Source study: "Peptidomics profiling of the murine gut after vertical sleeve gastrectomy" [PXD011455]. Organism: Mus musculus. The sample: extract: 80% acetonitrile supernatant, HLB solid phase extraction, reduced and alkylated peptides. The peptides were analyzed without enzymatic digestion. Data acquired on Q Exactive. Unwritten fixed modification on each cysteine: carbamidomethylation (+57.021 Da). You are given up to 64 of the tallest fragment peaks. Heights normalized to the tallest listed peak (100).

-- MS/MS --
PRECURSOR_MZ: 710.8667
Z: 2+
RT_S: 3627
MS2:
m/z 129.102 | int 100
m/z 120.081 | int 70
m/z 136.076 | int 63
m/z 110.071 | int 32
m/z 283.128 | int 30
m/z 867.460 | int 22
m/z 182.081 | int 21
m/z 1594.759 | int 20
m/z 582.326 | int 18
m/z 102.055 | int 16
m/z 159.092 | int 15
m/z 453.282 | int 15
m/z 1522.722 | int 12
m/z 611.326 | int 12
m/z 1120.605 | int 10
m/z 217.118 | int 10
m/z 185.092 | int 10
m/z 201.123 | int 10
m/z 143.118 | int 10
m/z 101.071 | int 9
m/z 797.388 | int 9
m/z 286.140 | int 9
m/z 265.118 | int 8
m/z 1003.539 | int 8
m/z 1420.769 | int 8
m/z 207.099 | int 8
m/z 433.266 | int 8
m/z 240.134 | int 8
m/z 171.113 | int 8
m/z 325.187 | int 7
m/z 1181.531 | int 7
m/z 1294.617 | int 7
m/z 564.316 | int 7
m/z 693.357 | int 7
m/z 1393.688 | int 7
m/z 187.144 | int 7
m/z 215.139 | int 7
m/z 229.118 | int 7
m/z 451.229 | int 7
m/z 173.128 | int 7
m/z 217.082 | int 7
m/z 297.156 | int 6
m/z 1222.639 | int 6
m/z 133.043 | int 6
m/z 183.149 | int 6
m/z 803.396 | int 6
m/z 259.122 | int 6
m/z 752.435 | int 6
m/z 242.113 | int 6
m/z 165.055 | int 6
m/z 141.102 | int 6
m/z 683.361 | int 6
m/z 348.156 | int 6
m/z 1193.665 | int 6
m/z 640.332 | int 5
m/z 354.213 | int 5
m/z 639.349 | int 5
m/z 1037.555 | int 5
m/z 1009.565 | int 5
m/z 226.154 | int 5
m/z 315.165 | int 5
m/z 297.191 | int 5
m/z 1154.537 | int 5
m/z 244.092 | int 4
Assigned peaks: y1 at 182.081, y2 at 283.128, b3 at 315.165, b6 at 582.326, b7 at 639.349, b8 at 752.435, b9 at 867.460, b11 at 1037.555, y2-H2O at 265.118, b2-H2O at 240.134, b3-H2O at 297.156, b6-H2O at 564.316, b12-H2O at 1120.605, b13-NH3 at 1222.639, b13-H2O^2+ at 611.326, a1 at 102.055, a11 at 1009.565, internal GID at 286.140, internal GPAV at 325.187, internal KGPA at 354.213, imm(Y) at 136.076
Ranking:
1. (ac)-SKGPAVGIDLGTTY (high)
Elemental formula: C63H101N15O22 | Calculated monoisotopic mass: 1419.7246 Da | Matched intensity: 35% | Backbone bonds with an ion: 8 of 13 | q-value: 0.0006 | Measured neutral mass: 1419.719 Da | Order taken from the database: S1-G3, P4-V6, L10-G11